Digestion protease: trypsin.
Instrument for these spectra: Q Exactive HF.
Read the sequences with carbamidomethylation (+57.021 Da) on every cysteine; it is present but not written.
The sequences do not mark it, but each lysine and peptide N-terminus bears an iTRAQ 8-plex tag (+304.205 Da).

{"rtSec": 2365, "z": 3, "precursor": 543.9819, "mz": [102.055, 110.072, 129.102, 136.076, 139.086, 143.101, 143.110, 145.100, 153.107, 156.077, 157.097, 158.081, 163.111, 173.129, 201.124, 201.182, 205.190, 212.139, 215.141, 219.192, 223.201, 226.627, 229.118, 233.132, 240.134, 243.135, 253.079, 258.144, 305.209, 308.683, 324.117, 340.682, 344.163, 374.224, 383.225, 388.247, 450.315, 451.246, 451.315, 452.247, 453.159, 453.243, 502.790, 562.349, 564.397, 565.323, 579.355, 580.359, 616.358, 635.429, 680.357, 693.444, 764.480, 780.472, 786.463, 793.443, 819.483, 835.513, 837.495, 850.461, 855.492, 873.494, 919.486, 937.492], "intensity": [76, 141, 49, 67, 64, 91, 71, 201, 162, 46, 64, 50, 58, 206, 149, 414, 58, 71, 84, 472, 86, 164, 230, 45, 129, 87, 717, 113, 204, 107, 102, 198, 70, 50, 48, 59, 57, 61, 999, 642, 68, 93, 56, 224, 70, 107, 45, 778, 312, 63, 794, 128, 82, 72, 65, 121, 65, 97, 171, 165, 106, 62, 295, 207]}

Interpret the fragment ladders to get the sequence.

Precursor m/z = 543.9819, charge = 3+, neutral mass = 1628.924 Da.

Beginning at water plus a proton (19.018), read the y ions from the C-terminus:
y1 451.315: +432.297 = K(+304.21)
y2 580.359: +129.044 = E
y3 693.444: +113.085 = L/I
y4 780.472: +87.028 = S
y5 837.495: +57.023 = G
Mass difference, last y ion to MH+: 792.44 = residues not identified by this step

b series, N-terminal end first, starting from the mass of a proton (1.007):
b1 452.247: +451.240 = M(+15.99) with the terminal +304.21
b2 565.323: +113.076 = L/I
b3 680.357: +115.034 = D
b4 793.443: +113.086 = L/I
b5 850.461: +57.018 = G
b6 937.492: +87.031 = S
Going from the last b ion to the whole peptide (MH+ minus water): 674.43 = residues not identified by this step

The spectrum matches M[Oxidation]LDIGSLEK, whose calculated mass is 1628.927 Da. Telling L from I takes more than these masses.

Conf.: 99%
Assignments:
ion	m/z
y1	451.315
y2	580.359
y3	693.444
y4	780.472
y5	837.495
b1	452.247
b2	565.323
b3	680.357
b4	793.443
b5	850.461
b6	937.492
y2-H2O	562.349
y5-H2O	819.483
b3-CH4SO	616.358
b5-CH4SO	786.463
b6-CH4SO	873.494
b6-H2O	919.486
int. SL-CO	173.129
int. SL	201.124
int. LD	229.118
int. IGS-H2O	240.134
int. LE	243.135
int. IGS	258.144
imm E	102.055
tag ion	305.209